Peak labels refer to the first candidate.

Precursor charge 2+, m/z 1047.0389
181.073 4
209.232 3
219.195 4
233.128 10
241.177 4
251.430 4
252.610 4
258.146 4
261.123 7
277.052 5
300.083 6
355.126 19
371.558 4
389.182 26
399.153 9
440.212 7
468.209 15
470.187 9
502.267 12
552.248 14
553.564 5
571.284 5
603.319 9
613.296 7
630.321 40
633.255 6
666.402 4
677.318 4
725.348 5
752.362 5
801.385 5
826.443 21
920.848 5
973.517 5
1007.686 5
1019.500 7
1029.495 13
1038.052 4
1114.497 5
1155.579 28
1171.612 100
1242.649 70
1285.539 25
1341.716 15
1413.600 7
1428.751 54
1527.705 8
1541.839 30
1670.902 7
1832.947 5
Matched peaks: y11+ (1171.61) | y12+ (1242.65) | y14+ (1428.75) | y6+ (630.32) | y15+ (1541.84) | int PYQ (389.18) | y8+ (826.44) | y13+ (1341.72) | b4+ (552.25) | int PYQL (502.27) | a2+ (233.13) | y6-NH3+ (613.30) | b2+ (261.12) | y9+ (973.52) | y17+ (1832.95) | b6+ (752.36) | int SVA (258.15)
Peptide: YPYQLSVAPTFPVPPSSSR (98%)
Mods: none
Chemical formula: C98H145N23O28
Calculated monoisotopic mass: 2092.0629 Da
Error: +0.1 ppm
Explained intensity: 63%
Bond coverage: 9 of 18
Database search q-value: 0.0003
Measured neutral mass: 2092.063 Da
Residues the ladder does not order: Y1-P2, Y3-Q4, P9-T10, P12-V13, P14-R19

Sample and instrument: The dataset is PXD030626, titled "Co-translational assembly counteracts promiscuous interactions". Sample source (organism): Saccharomyces cerevisiae. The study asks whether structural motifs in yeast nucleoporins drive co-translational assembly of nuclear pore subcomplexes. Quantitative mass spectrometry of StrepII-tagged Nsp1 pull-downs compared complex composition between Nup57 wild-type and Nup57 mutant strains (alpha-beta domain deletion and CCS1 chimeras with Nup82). Experimental condition: material: affinity pull-down eluate. The peptides result from digestion with trypsin. Measured on Orbitrap Fusion Lumos. Fragments with a clear isotope pattern were recalculated as singly charged ions.